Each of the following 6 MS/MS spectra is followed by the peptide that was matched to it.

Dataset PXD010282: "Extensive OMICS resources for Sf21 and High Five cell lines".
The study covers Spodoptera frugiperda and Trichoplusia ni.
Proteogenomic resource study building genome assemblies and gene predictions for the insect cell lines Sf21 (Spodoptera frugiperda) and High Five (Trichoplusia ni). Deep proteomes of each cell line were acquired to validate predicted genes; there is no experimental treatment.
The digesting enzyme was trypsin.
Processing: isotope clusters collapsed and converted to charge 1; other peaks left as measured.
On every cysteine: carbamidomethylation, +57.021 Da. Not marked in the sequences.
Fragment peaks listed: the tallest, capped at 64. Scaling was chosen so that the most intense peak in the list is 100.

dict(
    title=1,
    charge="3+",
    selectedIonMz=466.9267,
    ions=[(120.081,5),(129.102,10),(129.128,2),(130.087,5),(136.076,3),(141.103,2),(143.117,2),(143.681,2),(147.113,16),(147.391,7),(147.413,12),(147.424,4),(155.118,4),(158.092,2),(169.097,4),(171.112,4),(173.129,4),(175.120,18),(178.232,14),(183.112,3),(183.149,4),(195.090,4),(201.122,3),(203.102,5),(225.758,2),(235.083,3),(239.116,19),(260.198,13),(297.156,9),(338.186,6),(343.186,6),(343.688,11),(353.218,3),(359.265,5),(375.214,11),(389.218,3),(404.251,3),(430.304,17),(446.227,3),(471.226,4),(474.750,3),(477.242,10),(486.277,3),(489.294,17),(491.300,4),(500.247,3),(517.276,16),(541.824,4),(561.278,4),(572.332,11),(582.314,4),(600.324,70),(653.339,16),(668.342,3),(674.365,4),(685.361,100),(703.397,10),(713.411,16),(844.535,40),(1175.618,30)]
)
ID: ARFPQLPAQVDR picked at isotope +1
Est. probability: 0.99
PTMs: none | Monoisotopic mass: 1396.7575 Da | Bond coverage: 6 of 11 | Precursor neutral mass: 1397.758 Da (M+1 peak)
Fragment ions: y1 (175.120), y3 (389.218), y4 (517.276), y6 (685.361), y6^2+ (343.186), b3 (375.214), b5 (600.324), b6 (713.411), y1-NH3 (158.092), y4-NH3 (500.247), y6-NH3 (668.342), b5-H2O (582.314), a5 (572.332), int PA-CO (141.103), int PA (169.097), int PAQ (297.156), immonium F (120.081), y6^2+ iso1 (343.688)

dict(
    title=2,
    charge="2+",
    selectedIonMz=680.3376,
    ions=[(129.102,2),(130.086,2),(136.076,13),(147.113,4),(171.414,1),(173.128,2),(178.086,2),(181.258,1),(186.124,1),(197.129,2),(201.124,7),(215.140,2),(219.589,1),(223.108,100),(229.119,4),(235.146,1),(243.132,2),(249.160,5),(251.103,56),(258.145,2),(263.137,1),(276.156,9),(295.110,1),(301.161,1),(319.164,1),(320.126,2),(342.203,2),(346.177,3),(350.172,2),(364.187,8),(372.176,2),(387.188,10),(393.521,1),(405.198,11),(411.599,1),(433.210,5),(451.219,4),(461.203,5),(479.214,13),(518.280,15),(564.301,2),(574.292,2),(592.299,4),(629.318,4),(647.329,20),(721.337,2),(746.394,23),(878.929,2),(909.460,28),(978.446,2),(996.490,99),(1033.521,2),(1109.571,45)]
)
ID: SYISYVEIEEK
Est. probability: 0.99
PTMs: none | Monoisotopic mass: 1358.6606 Da | Bond coverage: 9 of 10 | Precursor neutral mass: 1358.661 Da
Fragment ions: y1 (147.113), y2 (276.156), y3 (405.198), y4 (518.280), y5 (647.329), y6 (746.394), y7 (909.460), y8 (996.490), y9 (1109.571), b2 (251.103), b3 (364.187), b4 (451.219), y1-H2O (129.102), y1-NH3 (130.086), y2-H2O (258.145), y3-H2O (387.188), y5-H2O (629.318), b3-H2O (346.177), b4-H2O (433.210), a2 (223.108), int IS-CO (173.128), int IS (201.124), int EI-CO (215.140), int VE (229.119), int YV-CO (235.146), int EI (243.132), int YV (263.137), int VEI (342.203), int SYV (350.172), int EIE (372.176), int SYVE (479.214), immonium Y (136.076)

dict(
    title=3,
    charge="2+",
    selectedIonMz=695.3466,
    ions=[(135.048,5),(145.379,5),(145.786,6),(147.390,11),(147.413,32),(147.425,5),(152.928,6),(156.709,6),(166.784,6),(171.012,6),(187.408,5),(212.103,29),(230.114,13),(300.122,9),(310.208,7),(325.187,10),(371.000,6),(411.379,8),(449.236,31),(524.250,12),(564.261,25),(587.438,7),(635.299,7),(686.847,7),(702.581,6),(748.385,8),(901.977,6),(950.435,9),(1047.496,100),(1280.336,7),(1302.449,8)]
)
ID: QTLPSDLAN[Deamidated]SSQK
Est. probability: 0.98
PTMs: deamidation on N9 | Monoisotopic mass: 1388.6783 Da | Bond coverage: 7 of 12 | Precursor neutral mass: 1388.679 Da
Fragment ions: y4 (449.236), y5 (564.261), y6 (635.299), y7 (748.385), y9 (950.435), y10 (1047.496), y10^2+ (524.250), b2 (230.114), b2-H2O (212.103), b3-H2O (325.187)

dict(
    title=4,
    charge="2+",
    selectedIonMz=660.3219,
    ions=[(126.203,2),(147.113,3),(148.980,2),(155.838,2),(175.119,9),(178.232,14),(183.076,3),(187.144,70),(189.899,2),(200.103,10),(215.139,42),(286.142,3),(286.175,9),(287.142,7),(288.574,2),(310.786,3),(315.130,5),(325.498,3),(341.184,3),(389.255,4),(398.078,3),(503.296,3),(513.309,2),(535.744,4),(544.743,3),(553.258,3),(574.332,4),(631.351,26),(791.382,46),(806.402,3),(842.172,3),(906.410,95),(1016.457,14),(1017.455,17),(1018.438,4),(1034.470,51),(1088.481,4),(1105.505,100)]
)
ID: TLAQN[Deamidated]CGANTIR
Est. probability: 0.99
PTMs: deamidation on N5 | Monoisotopic mass: 1318.6299 Da | Bond coverage: 9 of 11 | Precursor neutral mass: 1318.629 Da
Fragment ions: y1 (175.119), y3 (389.255), y4 (503.296), y5 (574.332), y6 (631.351), y7 (791.382), y8 (906.410), y9 (1034.470), y10 (1105.505), y10^2+ (553.258), b2 (215.139), b3 (286.175), y9-H2O (1016.457), y10-NH3 (1088.481), y10-NH3^2+ (544.743), a2 (187.144), int AQ (200.103), int AQN[Deamidated] (315.130), y9-H2O iso1 (1017.455)

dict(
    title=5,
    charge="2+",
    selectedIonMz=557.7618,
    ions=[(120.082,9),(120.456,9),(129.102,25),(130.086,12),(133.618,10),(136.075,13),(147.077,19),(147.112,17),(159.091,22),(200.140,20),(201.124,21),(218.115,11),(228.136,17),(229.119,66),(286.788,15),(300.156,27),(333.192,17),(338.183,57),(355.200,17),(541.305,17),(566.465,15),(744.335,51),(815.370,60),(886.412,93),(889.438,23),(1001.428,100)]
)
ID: IDAAYQN[Deamidated]YR
Est. probability: 0.98
PTMs: deamidation on N7 | Monoisotopic mass: 1113.5091 Da | Bond coverage: 5 of 8 | Precursor neutral mass: 1113.509 Da
Fragment ions: y2 (338.183), y5 (744.335), y6 (815.370), y7 (886.412), y8 (1001.428), b2 (229.119), b3 (300.156), a2 (201.124), immonium Y (136.075)

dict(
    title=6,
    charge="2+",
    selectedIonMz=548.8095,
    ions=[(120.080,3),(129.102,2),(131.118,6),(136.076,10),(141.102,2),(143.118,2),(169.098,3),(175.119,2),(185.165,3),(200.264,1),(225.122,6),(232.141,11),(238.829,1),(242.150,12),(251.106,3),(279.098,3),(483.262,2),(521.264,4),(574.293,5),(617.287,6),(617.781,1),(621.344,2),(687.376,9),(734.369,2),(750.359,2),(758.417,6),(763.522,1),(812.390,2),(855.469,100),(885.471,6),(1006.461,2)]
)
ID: IQPALNIN[Deamidated]GR
Est. probability: 0.85
Competing matches: IQPALN[Deamidated]INGR [0.10]
PTMs: deamidation on N8 | Monoisotopic mass: 1095.6037 Da | Bond coverage: 6 of 9 | Precursor neutral mass: 1095.604 Da
Fragment ions, taking the likeliest candidate: y1 (175.119), y2 (232.141), y5 (574.293), y6 (687.376), y7 (758.417), y8 (855.469), b2 (242.150), b2-NH3 (225.122), int PA-CO (141.102), int PA (169.098)